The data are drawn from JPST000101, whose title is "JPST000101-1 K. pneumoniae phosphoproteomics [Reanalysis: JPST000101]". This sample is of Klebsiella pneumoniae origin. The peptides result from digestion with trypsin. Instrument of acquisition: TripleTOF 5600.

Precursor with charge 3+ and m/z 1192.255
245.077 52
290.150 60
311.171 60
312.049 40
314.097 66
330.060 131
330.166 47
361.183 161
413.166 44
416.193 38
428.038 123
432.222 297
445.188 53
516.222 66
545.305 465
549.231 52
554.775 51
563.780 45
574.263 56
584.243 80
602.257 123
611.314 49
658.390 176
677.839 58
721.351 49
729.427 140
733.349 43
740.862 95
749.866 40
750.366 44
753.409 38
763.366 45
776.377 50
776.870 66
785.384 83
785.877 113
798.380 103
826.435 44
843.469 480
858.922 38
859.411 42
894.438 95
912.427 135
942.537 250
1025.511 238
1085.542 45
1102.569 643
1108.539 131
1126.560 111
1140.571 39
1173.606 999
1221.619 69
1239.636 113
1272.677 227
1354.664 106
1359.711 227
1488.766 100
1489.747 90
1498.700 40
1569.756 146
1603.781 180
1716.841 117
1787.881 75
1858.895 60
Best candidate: DVYSHPVNITLDSGAFAAIDESVAC[+57.0215]VNAILAEGR
Conf.: confident, 99%
Modifications: carbamidomethylation on C25 | Share of listed intensity explained: 88% | Cleavages seen: 26 of 33 | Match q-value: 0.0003 | Precursor neutral mass: 3573.743 Da
Identified fragments:
- 361.183: y3
- 432.222: y4
- 545.305: y5
- 658.390: y6
- 729.427: y7
- 843.469: y8
- 942.537: y9
- 1102.569: y10
- 1173.606: y11
- 1272.677: y12
- 1359.711: y13
- 1488.766: y14
- 1603.781: y15
- 602.257: b5
- 798.380: b7
- 912.427: b8
- 1025.511: b9
- 1126.560: b10
- 563.780: b10++
- 1239.636: b11
- 1354.664: b12
- 677.839: b12++
- 721.351: b13++
- 1498.700: b14
- 749.866: b14++
- 1569.756: b15
- 785.384: b15++
- 1716.841: b16
- 858.922: b16++
- 1787.881: b17
- 894.438: b17++
- 1858.895: b18
- 1108.539: b21++
- 826.435: y8-NH3
- 1085.542: y10-NH3
- 584.243: b5-H2O
- 554.775: b10-H2O++
- 1221.619: b11-H2O
- 611.314: b11-H2O++
- 740.862: b14-H2O++
- 776.377: b15-H2O++
- 776.870: b15-NH3++
- 574.263: a5
- 245.077: internal-DE
- 290.150: internal-AFA
- 311.171: internal-PVN
- 330.166: internal-TLD
- 445.188: internal-AC[+57.0215]VN
- 750.366: b14++ iso1